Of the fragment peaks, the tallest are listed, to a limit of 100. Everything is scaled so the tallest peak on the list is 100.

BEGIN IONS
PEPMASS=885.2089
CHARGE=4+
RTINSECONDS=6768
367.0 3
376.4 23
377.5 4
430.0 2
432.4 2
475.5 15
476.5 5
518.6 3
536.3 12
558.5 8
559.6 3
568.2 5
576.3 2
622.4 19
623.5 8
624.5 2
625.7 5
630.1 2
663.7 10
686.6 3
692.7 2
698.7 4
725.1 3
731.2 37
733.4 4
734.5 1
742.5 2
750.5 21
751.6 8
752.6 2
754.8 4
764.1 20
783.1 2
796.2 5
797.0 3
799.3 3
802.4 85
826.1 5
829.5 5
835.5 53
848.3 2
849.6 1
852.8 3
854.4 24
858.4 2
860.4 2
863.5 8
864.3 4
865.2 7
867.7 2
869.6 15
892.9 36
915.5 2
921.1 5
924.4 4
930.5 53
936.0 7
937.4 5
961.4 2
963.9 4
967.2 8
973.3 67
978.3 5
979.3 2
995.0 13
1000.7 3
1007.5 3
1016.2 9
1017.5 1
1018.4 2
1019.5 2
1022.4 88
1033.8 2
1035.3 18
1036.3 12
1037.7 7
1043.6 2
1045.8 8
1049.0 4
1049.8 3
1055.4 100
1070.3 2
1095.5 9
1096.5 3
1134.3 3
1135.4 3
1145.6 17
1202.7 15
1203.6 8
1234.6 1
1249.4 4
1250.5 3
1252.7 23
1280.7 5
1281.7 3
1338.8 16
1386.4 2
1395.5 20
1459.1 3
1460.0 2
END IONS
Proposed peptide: [+229.1629]-GTLK[+229.1629]PDSTHSNEFDSDVDVGDLQM[+15.9949]VK[+229.1629]
Est. probability: 0.99
Molecular formula: C143[13C]12H248N35[15N]3O53S
Calculated mass: 3536.7913 Da
Precursor error: +4.3 ppm
Matched intensity: 38%
Taxon: Homo sapiens
Residues whose order the peaks leave open: G1-D6, S7-D14, S15-D16
Labelled peaks: b18+++ = 802.4; b19+++ = 835.5; b22+++ = 930.5; b21+++ = 892.9; y1 = 376.4; y4 = 750.5; b17+++ = 764.1; y3 = 622.4; y2 = 475.5; b18++ = 1202.7; b14++ = 995.0; b6++ = 536.3; b14+++ = 663.7; b16++ = 1095.5; y4 M+1 = 751.6; y3 M+1 = 623.5; b20++ = 1280.7; y2 M+1 = 476.5; y1 M+1 = 377.5

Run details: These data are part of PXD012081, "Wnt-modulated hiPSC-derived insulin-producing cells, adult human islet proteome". organism=Homo sapiens. Recorded for this sample: run type: fraction series; material: hiPSC-derived pancreatic endocrine cells and adult pancreatic islets (mixed in TMT pool); extract: basic pH reversed-phase peptide fraction. Peptides were generated by digestion with trypsin. Mass spectrometer Orbitrap Fusion, fragmentation CID. Fragment masses are of low resolution, good to about 0.5 m/z.